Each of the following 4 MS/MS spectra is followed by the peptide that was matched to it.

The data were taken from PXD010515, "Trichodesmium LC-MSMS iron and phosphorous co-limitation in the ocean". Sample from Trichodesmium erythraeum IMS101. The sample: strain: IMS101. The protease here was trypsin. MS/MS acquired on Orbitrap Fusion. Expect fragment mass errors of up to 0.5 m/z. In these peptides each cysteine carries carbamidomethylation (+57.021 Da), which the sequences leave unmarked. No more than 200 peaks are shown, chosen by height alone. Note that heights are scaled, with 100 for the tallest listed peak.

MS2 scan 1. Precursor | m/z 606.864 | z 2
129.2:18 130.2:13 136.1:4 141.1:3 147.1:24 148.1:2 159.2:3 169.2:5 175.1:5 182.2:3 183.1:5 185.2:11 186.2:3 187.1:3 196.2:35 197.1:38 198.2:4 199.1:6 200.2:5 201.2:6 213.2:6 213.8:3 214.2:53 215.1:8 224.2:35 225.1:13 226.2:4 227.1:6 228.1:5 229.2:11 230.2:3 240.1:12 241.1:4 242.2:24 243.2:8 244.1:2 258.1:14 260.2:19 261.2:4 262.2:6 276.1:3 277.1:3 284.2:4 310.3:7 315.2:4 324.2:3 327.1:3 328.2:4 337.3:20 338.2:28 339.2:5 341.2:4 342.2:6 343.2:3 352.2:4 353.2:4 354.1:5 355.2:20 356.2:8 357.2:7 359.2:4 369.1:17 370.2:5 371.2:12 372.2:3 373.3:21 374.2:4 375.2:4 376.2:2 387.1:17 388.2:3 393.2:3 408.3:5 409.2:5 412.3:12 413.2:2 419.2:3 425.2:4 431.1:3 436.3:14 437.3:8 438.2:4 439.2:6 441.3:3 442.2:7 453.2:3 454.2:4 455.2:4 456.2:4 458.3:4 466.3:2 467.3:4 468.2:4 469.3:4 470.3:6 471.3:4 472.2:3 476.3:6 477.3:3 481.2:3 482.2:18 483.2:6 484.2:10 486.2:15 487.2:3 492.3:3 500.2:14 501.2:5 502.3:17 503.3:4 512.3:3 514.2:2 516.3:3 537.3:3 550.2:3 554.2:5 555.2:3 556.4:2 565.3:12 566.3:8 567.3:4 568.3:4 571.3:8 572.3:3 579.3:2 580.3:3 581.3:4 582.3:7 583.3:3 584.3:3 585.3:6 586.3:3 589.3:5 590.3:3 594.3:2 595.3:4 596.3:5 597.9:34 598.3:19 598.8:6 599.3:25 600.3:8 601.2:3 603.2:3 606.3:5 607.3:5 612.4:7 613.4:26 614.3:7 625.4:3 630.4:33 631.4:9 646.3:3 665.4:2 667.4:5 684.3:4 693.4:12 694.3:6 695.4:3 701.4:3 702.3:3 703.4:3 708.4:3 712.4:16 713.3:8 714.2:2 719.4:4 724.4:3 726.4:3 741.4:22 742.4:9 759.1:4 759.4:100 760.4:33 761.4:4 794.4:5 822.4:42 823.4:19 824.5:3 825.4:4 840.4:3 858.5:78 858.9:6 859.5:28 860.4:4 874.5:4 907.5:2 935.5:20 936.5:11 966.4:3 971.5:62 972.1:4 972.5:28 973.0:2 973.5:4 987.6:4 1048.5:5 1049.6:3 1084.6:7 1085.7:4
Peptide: QLLVEQELLK
How sure: firm, 99%
Ion assignments:
129.2  y1-H2O
147.1  y1
214.2  a2
224.2  b2-H2O
242.2  b2
260.2  y2
337.3  b3-H2O
338.2  b3-NH3
355.2  b3
373.3  y3
374.2  y3 isotope
436.3  b4-H2O
454.2  b4
486.2  y8^2
502.3  y4
503.3  y4 isotope
565.3  b5-H2O
597.9  prec-H2O^2
612.4  y5-H2O
613.4  y5-NH3
614.3  y5-NH3 isotope
630.4  y5
631.4  y5 isotope
693.4  b6-H2O
741.4  y6-H2O
759.4  y6
760.4  y6 isotope
822.4  b7-H2O
858.5  y7
935.5  b8-H2O
971.5  y8
1084.6  y9
1085.7  y9 isotope

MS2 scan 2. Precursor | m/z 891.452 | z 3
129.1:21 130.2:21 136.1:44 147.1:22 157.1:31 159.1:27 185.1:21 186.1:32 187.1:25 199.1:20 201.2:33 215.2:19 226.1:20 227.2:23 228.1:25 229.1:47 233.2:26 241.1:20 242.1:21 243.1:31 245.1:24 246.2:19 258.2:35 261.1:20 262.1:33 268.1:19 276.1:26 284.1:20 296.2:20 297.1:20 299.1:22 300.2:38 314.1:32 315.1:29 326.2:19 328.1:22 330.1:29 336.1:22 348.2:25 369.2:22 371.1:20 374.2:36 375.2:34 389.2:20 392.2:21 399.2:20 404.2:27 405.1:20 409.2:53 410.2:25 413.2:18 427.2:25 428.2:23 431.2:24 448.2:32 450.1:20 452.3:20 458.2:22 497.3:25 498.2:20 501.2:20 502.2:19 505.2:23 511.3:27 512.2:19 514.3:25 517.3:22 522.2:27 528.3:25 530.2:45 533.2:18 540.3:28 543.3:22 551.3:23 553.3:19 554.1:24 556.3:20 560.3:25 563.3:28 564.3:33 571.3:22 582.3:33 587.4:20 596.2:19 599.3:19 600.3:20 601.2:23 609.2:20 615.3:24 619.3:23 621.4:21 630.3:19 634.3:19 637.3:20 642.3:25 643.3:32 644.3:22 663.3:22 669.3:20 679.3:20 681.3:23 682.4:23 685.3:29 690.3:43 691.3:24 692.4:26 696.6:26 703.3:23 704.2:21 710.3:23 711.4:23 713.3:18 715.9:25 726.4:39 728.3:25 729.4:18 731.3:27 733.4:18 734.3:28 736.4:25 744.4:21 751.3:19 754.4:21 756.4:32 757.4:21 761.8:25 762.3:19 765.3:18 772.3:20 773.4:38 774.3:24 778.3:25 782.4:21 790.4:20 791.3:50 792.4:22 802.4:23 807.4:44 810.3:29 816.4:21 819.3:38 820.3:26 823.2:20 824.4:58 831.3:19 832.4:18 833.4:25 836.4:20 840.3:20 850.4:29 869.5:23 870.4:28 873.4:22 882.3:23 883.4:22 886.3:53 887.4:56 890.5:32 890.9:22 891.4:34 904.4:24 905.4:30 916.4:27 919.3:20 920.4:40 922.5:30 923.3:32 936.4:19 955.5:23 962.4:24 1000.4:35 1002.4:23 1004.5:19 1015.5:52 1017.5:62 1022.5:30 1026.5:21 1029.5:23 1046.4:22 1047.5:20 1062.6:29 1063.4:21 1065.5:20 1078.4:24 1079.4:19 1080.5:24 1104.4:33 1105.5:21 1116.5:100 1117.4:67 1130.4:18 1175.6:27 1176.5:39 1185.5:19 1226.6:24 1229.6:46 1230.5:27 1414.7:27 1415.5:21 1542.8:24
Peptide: FNPM[Oxidation]EGVILIQGQLTENSYIFSR
How sure: firm, 99%
Ion assignments:
136.1  immonium Y
157.1  y1-H2O
245.1  b2-NH3 or y2-NH3
262.1  y2 or b2
392.2  y3-NH3
409.2  y3
505.2  y4-NH3
522.2  y4
685.3  y5
754.4  y6-H2O
772.3  y6
773.4  b7-H2O
774.3  b7-H2O isotope
791.3  b7
792.4  b7 isotope
886.3  y7
904.4  b8
1000.4  b9-NH3
1015.5  y8
1017.5  b9
1116.5  y9
1117.4  y9 isotope
1229.6  y10
1230.5  y10 isotope
1414.7  y12
1415.5  y12 isotope
1542.8  y13

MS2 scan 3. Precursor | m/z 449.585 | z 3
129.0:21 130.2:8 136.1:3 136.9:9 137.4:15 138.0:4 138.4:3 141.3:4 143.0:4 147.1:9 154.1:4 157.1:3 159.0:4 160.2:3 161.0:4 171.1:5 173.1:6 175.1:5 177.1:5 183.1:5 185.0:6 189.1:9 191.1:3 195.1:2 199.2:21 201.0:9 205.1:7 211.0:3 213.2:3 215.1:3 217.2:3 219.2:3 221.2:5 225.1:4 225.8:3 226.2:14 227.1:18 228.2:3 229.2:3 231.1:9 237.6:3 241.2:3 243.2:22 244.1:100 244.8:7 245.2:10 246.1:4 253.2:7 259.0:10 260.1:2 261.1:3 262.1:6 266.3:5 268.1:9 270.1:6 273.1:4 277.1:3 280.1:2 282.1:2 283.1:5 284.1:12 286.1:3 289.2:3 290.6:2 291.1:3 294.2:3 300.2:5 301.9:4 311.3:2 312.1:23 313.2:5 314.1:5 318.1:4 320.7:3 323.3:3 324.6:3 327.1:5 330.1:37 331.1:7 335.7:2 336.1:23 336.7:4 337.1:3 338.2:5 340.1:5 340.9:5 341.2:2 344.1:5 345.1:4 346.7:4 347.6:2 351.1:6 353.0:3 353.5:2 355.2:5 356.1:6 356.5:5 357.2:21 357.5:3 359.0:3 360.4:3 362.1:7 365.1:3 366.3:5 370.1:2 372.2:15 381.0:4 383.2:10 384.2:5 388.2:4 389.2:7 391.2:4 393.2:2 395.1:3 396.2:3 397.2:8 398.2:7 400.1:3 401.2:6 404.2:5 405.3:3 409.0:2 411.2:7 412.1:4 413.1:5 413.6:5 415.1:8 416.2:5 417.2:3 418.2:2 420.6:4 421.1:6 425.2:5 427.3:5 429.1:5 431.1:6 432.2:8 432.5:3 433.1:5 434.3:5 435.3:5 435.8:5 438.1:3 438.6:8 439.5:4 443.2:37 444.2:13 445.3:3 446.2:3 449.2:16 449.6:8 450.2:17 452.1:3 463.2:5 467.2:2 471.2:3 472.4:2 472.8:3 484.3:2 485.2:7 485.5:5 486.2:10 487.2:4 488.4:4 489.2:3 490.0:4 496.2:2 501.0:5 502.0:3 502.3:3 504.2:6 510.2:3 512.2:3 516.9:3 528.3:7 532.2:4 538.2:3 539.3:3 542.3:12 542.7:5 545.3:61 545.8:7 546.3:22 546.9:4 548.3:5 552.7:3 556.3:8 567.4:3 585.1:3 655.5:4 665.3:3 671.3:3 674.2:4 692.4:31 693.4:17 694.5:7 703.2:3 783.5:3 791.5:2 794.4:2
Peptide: IIEEAVFGMLPK
How sure: firm, 99%
Ion assignments:
147.1  y1
199.2  a2
227.1  b2
244.1  y2
357.2  y3
432.2  y8^2
485.2  b4
545.3  y5
556.3  b5
692.4  y6
693.4  y6 isotope
791.5  y7

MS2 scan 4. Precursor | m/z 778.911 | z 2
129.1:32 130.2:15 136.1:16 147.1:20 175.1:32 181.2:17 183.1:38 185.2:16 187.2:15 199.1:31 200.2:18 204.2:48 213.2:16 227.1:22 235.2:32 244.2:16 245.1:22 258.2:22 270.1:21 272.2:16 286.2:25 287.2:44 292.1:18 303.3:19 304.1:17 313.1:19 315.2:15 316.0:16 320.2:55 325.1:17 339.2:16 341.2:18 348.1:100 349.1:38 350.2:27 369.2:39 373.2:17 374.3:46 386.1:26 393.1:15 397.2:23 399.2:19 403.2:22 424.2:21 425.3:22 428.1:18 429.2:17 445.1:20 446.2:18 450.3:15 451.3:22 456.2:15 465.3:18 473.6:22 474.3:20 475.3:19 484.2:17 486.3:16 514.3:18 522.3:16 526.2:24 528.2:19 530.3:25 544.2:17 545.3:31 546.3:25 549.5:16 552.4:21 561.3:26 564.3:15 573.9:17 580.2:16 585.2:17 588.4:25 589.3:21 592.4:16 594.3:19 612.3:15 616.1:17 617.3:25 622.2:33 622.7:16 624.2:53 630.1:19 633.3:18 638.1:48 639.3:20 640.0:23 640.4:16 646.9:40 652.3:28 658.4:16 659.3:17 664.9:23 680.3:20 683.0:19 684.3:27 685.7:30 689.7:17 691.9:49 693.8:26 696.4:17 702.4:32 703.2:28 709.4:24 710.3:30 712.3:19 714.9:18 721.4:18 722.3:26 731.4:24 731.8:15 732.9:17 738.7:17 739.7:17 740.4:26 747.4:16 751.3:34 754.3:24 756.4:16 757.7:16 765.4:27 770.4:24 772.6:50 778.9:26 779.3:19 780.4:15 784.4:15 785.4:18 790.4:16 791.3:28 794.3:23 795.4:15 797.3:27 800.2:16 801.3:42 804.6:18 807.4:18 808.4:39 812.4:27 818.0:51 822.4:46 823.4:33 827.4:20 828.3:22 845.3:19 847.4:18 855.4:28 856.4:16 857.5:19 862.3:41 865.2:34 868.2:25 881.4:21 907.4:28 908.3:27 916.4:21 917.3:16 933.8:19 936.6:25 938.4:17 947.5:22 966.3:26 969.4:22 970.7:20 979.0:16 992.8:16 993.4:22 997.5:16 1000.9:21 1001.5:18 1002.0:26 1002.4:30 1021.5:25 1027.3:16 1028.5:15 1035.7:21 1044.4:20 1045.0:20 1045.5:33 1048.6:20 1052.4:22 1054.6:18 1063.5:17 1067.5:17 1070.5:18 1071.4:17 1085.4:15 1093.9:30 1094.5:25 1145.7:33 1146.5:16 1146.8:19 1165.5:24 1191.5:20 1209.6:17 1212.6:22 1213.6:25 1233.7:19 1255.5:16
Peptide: [Gln->pyro-Glu]-QVHPTYLM[Oxidation]TLAVGK
How sure: firm, 99%
Ion assignments:
129.1  y1-H2O
136.1  immonium Y
147.1  y1
183.1  a2
204.2  y2
303.3  y3
320.2  a3
348.1  b3
374.3  y4
445.1  b4
528.2  b5-H2O
588.4  y6
709.4  b6
822.4  b7
969.4  b8
1070.5  b9
1209.6  y11